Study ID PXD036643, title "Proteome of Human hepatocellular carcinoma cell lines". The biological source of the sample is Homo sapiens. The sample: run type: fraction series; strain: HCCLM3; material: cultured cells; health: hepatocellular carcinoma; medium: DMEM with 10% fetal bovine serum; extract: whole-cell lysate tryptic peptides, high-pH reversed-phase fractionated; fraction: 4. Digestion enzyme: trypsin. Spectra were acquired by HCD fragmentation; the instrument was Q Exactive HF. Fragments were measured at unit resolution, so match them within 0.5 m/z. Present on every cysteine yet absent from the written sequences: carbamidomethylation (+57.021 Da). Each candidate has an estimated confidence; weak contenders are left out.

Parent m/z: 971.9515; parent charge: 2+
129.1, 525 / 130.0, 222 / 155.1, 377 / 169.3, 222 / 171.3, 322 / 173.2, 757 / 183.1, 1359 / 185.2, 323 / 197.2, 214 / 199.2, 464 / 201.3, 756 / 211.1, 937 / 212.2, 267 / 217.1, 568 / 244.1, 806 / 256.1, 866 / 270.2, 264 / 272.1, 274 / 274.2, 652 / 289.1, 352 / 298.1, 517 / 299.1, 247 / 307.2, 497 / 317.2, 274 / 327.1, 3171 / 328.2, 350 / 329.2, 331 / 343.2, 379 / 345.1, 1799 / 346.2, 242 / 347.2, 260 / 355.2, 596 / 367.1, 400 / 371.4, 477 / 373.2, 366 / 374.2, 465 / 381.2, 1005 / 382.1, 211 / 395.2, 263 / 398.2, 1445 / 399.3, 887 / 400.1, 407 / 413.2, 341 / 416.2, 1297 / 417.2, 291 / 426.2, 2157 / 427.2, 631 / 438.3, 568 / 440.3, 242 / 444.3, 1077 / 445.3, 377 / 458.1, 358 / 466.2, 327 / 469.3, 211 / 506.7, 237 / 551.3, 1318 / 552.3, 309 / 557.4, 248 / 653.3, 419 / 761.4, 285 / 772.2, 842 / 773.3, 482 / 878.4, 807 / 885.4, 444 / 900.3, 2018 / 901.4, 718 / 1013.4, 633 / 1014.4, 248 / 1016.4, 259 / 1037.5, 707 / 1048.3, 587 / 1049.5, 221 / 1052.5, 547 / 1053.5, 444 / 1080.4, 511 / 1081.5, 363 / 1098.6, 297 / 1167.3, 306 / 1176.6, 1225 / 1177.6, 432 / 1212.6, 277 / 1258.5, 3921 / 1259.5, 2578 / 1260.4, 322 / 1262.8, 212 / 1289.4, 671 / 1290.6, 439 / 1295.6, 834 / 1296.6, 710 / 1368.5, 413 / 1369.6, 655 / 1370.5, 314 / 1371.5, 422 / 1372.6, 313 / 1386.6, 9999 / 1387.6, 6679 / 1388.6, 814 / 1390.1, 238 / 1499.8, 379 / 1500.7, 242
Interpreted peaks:
y2	307.2
y3	458.1
y7	900.3
y8	1013.4
y9	1176.6
y10	1289.4
y11	1386.6
y12	1499.8
b3	244.1
b4	345.1
b5	444.3
b6	557.4
y2-H2O	289.1
y11-H2O	1368.5
y11-NH3	1369.6
b4-H2O	327.1
b5-H2O	426.2
a4	317.2
a5	416.2
b5-H2O M+1	427.2
b5 M+1	445.3
y7 M+1	901.4
y8 M+1	1014.4
y9 M+1	1177.6
y10 M+1	1290.6
y11-NH3 M+1	1370.5
y11 M+1	1387.6
y12 M+1	1500.7
Top hit: AGDTVIPLYIPQCGECK, carrying a sodium ion in place of a proton (+21.982 Da) at an undetermined site (confidence 90%)
Source protein: Alcohol dehydrogenase class-3 (ADH5, P11766) | Observed mass: 1941.888 Da